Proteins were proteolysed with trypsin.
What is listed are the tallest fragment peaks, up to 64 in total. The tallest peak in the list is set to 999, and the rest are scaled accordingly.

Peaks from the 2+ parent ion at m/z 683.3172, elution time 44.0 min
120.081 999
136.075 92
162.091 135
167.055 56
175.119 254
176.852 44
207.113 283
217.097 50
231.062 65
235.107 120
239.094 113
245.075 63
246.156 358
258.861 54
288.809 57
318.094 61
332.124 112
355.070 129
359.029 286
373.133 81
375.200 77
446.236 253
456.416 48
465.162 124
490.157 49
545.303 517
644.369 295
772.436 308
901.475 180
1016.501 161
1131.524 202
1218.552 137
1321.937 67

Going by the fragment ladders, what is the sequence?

For precursor m/z 683.3172 and charge 2+: neutral mass 1364.620 Da.

y ladder, read from the C-terminal end, beginning with water plus a proton (19.018):
y1 175.119: +156.101 = R
y2 246.156: +71.037 = A
y3 375.200: +129.044 = E
y4 446.236: +71.036 = A
y5 545.303: +99.067 = V
y6 644.369: +99.066 = V
y7 772.436: +128.067 = Q
y8 901.475: +129.039 = E
y9 1016.501: +115.026 = D
y10 1131.524: +115.023 = D
y11 1218.552: +87.028 = S
MH+ exceeds the last y ion by 147.08, corresponding to F

b ladder (N-terminus first), start = proton (1.007):
b2 235.107: +234.100 = possibly A + Y, or F + S, or H + P
b4 465.162: +230.055 = perhaps D + D

The matched sequence, FSDDEQVVAEAR, has a theoretical mass of 1364.621 Da.

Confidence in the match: almost certain
Assigned peaks: {"120.081": "imm F", "175.119": "y(1)", "207.113": "a(2)", "217.097": "b(2)-18", "231.062": "internal DD", "235.107": "b(2)", "245.075": "internal DE", "246.156": "y(2)", "318.094": "internal SDD", "332.124": "b(3)-18", "373.133": "internal DEQ", "375.200": "y(3)", "446.236": "y(4)", "465.162": "b(4)", "545.303": "y(5)", "644.369": "y(6)", "772.436": "y(7)", "901.475": "y(8)", "1016.501": "y(9)", "1131.524": "y(10)", "1218.552": "y(11)"}